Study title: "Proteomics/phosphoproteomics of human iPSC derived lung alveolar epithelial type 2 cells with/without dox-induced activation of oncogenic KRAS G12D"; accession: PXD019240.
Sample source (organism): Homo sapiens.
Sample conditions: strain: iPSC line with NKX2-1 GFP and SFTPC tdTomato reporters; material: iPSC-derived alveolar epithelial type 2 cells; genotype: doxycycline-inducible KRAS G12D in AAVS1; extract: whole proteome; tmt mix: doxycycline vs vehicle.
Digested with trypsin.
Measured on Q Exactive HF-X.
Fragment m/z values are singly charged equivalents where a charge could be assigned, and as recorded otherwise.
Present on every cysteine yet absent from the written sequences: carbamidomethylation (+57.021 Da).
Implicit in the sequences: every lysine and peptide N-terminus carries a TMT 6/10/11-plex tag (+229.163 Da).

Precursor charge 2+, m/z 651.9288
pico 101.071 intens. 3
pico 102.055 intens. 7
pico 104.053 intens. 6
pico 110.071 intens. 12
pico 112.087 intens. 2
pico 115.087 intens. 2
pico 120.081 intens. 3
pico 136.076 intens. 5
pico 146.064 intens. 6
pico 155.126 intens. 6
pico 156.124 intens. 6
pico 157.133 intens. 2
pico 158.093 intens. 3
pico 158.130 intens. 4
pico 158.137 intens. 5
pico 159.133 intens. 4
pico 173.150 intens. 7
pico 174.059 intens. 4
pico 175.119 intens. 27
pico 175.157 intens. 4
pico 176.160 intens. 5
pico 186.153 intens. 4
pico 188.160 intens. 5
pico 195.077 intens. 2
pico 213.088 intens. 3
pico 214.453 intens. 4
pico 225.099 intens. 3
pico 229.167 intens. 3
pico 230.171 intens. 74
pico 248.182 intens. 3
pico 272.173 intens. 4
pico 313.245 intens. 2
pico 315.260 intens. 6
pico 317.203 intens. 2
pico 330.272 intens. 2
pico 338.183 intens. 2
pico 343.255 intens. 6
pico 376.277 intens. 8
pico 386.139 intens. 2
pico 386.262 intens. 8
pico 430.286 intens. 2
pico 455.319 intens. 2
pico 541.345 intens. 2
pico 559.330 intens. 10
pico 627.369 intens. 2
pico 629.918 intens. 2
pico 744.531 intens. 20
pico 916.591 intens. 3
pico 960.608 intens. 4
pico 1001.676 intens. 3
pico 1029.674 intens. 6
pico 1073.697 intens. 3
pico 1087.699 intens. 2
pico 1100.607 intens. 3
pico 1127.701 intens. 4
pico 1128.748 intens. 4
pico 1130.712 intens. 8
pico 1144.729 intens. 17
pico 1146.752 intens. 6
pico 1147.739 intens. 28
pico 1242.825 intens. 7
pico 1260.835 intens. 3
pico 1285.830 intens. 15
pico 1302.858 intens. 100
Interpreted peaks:
- 175.119: y1
- 744.531: y4
- 430.286: y5++
- 960.608: y6
- 343.255: b1
- 559.330: b3
- 916.591: b4
- 1029.674: b5
- 1128.748: b6
- 158.093: y1-NH3
- 315.260: a1
- 1001.676: a5
- 1302.858: prec
- 112.087: imm. R-NH3
- 230.171: cleaved tag
Suggested sequence: LTDKIVR
Est. probability: 98%
Chemical formula: C53[13C]8H109N13[15N]2O15 | Monoisotopic mass: 1301.8437 Da | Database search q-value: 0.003 | Protein match: Dimethyladenosine transferase 1, mitochondrial (TFB1M, Q8WVM0) | Neutral mass: 1301.843 Da | Order not fixed by the main ion series: none